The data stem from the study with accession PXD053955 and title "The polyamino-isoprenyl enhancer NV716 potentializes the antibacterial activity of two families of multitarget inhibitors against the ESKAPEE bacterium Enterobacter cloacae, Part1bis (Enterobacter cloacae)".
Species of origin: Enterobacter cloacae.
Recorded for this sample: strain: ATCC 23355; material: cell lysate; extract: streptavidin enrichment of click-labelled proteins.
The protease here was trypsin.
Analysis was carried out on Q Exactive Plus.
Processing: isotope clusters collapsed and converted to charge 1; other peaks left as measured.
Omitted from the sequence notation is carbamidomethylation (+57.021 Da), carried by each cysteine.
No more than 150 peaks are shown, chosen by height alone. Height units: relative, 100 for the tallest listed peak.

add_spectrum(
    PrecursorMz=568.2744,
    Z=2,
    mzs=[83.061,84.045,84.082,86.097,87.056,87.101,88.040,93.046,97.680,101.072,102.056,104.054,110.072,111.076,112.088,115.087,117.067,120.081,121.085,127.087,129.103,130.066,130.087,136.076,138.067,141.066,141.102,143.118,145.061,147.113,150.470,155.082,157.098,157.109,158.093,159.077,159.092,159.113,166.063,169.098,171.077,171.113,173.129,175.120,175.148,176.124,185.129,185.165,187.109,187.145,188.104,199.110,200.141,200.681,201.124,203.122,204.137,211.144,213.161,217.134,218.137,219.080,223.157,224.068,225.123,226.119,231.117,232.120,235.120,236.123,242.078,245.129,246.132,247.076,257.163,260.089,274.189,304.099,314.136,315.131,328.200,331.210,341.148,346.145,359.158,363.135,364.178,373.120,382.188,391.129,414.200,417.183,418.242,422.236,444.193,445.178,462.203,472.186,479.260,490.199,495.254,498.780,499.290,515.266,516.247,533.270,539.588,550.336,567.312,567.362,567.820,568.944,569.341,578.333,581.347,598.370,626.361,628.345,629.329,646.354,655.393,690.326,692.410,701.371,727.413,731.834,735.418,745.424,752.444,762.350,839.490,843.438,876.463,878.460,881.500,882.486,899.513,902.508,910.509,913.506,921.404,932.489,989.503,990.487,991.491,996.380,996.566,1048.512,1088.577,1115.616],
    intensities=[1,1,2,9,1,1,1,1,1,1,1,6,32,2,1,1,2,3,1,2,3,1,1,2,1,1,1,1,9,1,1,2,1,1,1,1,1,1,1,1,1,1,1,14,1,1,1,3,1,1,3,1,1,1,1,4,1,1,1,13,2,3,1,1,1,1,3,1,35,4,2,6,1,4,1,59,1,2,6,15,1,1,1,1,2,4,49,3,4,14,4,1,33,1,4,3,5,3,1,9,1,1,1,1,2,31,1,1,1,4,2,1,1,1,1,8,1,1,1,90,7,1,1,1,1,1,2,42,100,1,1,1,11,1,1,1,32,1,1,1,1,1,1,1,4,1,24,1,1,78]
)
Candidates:
* SGDMVIDGSVR	99%
Mass error: +0.3 ppm
Backbone bonds with an ion: 9 of 10
Organism: Enterobacter cloacae
Precursor neutral mass: 1134.534 Da
Stretches of unproven order: G8-S9
Interpreted peaks:
86.097  imm L/I
87.101  imm L/I 13C
88.040  imm D
104.054  imm M
112.088  imm R-NH3
117.067  a2
145.061  b2
157.109  y1-H2O
158.093  y1-NH3
159.113  int SV-CO
169.098  int SV-H2O
175.120  y1
176.124  y1 13C
185.165  int VI-CO
187.109  int SV
203.122  int MV-CO
213.161  int VI
219.080  int DM-CO
231.117  int MV
232.120  int MV 13C
242.078  b3-H2O
247.076  int DM
257.163  y2-NH3
260.089  b3
274.189  y2
304.099  int GDM
346.145  int DMV
359.158  int DGSV
363.135  a4
373.120  b4-H2O
391.129  b4
418.242  y4
462.203  a5
472.186  b5-H2O
490.199  b5
516.247  y5-NH3
533.270  y5
628.345  y6-H2O
629.329  y6-NH3
646.354  y6
727.413  y7-H2O
745.424  y7
876.463  y8
991.491  y9
1048.512  y10